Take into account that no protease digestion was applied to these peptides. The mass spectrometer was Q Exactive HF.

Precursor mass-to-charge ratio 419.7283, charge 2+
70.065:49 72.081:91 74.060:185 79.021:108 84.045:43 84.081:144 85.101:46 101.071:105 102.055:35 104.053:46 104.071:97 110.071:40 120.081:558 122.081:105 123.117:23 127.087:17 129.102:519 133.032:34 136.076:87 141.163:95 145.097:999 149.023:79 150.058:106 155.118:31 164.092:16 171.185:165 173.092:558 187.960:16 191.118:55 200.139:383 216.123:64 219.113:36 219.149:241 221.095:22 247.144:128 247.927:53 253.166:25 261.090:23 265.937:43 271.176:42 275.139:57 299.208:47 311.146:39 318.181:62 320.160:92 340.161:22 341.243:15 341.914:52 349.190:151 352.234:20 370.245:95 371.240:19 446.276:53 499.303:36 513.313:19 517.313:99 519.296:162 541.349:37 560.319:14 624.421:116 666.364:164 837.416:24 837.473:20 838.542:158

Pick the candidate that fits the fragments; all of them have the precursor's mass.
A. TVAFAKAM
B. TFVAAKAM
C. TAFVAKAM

Answer: C
Matched fragment ions of the b and y series: 3 for A, 3 for B and 7 for C.

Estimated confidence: secure, 99%
Fragment ions: a2 (145.10); b2 (173.09); Imm-F (120.08); AK internal (200.14); FV-CO internal (219.15); a1 (74.06); y6 (666.36); y5 (519.30); y3 (349.19); Imm-K-NH3 (84.08); FV internal (247.14); y1 (150.06); VAKA internal (370.25); b3 (320.16); Imm-V (72.08); AFV internal (318.18); AF-CO internal (191.12); FVAK internal (446.28); VAK internal (299.21); Imm-M (104.05); AKA internal (271.18); AF internal (219.11); y2 (221.10)